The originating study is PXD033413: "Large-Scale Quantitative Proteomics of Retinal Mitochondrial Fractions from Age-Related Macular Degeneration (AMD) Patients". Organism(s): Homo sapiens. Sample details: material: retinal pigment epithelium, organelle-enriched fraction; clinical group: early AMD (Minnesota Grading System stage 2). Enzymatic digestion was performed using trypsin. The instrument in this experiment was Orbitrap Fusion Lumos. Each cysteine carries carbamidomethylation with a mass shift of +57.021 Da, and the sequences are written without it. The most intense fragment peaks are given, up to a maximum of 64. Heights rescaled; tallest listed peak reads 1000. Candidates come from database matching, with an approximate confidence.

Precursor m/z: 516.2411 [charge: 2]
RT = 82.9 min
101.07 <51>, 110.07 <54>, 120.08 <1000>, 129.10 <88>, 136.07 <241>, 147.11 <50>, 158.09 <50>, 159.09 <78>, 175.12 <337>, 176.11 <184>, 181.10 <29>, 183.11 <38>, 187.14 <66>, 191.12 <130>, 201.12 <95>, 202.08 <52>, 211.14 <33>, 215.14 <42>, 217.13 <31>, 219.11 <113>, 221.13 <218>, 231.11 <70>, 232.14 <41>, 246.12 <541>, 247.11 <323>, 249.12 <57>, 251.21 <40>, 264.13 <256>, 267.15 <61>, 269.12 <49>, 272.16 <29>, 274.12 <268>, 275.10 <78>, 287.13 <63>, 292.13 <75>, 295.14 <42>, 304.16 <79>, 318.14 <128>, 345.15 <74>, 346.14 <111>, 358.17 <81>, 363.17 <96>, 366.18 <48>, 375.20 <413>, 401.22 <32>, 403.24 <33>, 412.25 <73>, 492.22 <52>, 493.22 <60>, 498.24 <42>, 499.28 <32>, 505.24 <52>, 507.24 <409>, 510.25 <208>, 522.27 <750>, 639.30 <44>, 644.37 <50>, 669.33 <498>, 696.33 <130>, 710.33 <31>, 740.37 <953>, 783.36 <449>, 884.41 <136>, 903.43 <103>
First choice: FTSWFMGR
Reliability: 99%
Could also be: n/a
Modifications: none | Molecular formula: C49H66N12O11S | Error: -1.8 ppm | Matched intensity: 29% | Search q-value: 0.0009 | Order not fixed by the main ion series: F5-M6
Fragment assignments:
imm(F): 120.08
y1-NH3: 158.09
imm(W): 159.09
y1: 175.12
a2: 221.13
b2-H2O: 231.11
y2: 232.14
b2: 249.12
b3-H2O: 318.14
y4-NH3: 493.22
y4: 510.25
y5: 696.33
y6: 783.36
y7: 884.41